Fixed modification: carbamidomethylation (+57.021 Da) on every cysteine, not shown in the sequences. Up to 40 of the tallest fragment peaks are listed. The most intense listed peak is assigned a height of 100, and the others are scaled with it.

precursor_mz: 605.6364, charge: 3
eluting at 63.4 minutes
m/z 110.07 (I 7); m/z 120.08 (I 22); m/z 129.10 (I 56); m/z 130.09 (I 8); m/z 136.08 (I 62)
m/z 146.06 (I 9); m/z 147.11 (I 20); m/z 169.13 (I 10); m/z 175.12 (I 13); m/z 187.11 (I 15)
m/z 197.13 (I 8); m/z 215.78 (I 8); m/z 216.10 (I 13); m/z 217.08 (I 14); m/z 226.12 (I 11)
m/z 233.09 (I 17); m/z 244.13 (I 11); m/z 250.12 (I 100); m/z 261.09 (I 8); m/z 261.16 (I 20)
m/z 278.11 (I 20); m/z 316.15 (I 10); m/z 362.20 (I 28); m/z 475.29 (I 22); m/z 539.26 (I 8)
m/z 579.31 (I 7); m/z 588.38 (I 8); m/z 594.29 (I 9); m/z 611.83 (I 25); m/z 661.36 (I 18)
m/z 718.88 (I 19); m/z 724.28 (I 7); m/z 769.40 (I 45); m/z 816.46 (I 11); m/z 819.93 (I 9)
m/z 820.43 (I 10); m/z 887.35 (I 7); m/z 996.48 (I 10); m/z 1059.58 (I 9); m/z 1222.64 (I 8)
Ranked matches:
1) NYTDVYDKNNLLTNK [0.99]
Modified residues: none; Formula: C79H123N21O28; Error: +1.5 ppm; Protein's organism: Mus musculus; Observed mass: 1813.887 Da
Fragment annotation: a2 250.12 | imm(Y) 136.08 | y1-H2O 129.10 | y13 2+ 769.40 | y3 362.20 | y10 2+ 611.83 | y4 475.29 | y2 261.16 | b2 278.11 | y1 147.11 | y12 2+ 718.88 | y11 2+ 661.36 | int. TD 217.08 | int. TN 216.10 | y7 816.46 | y2-NH3 244.13 | int. TDV 316.15 | y9 1059.58 | y5 588.38 | y1-NH3 130.09 | b2-NH3 261.09 | y10 1222.64

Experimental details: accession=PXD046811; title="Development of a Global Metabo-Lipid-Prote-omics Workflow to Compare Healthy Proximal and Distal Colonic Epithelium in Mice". The sample comes from Mus musculus. The sample: genotype: wild type; health: healthy. Peptides were generated by digestion with trypsin. Fragment spectra were generated by HCD and measured on Q Exactive HF-X.